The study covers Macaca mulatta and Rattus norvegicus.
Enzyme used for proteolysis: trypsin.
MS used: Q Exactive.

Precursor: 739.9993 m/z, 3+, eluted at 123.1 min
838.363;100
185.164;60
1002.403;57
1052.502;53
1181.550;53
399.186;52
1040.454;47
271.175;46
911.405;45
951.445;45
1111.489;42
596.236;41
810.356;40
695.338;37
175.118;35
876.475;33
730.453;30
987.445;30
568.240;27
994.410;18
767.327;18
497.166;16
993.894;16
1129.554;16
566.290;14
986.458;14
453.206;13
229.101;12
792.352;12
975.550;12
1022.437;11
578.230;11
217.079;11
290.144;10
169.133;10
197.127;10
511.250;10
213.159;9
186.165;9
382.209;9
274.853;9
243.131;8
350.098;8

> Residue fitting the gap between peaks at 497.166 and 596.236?
It works out to 99.070, which fits valine (V) (residue mass 99.068).

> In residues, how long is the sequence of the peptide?
The peptide is 19 residues long.

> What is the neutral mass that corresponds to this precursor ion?
2216.976 Da, found by subtracting 1.00728 from the m/z and multiplying the difference by 3.

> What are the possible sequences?
FSM[Oxidation]DVPVSDLAETDEIYDR [high]

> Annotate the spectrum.
y1+ = 175.118, y2+ = 290.144, y3+ = 453.206, y4+ = 566.290, y5+ = 695.338, y6+ = 810.356, y7+ = 911.405, y8+ = 1040.454, y9+ = 1111.489, b4+ = 497.166, b5+ = 596.236, b7+ = 792.352, b9+ = 994.410, y8-H2O+ = 1022.437, b5-H2O+ = 578.230, a5+ = 568.240, int SM[Oxidation]D = 350.098, int PVSD = 399.186

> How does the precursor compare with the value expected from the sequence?
Referenced to the computed m/z of 740.0001, the error is -1.0 ppm.

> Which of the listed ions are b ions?
b4, b5, b7 and b9.

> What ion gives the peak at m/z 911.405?
m/z 911.405 is labelled y7+, which refers to the last 7 residues (TDEIYDR), charge 1+.

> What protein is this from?
Ankyrin 2 (ANK2, F7H4E8, Macaca mulatta), residues 2900 to 2918; it is shared, with other genes numbering 1.